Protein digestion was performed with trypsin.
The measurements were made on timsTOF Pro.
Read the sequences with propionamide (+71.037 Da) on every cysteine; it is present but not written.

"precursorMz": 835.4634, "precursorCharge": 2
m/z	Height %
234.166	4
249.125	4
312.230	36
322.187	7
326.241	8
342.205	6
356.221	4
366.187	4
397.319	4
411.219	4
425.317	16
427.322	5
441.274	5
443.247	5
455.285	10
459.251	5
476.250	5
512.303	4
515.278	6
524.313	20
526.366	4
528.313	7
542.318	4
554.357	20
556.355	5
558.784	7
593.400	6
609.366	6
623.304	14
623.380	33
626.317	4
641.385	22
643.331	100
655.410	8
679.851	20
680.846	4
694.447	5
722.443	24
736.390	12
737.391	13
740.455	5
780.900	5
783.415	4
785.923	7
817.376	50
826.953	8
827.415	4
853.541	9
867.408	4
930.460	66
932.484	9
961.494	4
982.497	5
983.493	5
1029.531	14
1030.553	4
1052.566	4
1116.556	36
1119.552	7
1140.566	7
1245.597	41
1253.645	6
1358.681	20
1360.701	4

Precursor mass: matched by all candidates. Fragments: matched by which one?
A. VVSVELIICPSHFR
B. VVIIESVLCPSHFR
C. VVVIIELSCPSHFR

Candidate B, VVIIESVLCPSHFR.

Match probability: 99%
Explained peaks:
643.331  y5+
930.460  y7+
817.376  y6+
1245.597  y10+
312.230  b3+
1116.556  y9+
623.380  b6-H2O+
722.443  b7-H2O+
641.385  b6+
1358.681  y11+
554.357  b5+
679.851  y11++
425.317  b4+
623.304  y10++
1029.531  y8+
736.390  y12++
455.285  int(VIIE)
853.541  b8+
326.241  int(VII)
826.953  parent-NH3++
785.923  y13++
322.187  y2+
558.784  y9++
443.247  int(IIES)
459.251  y3+
740.455  b7+
356.221  int(IIE)
397.319  a4+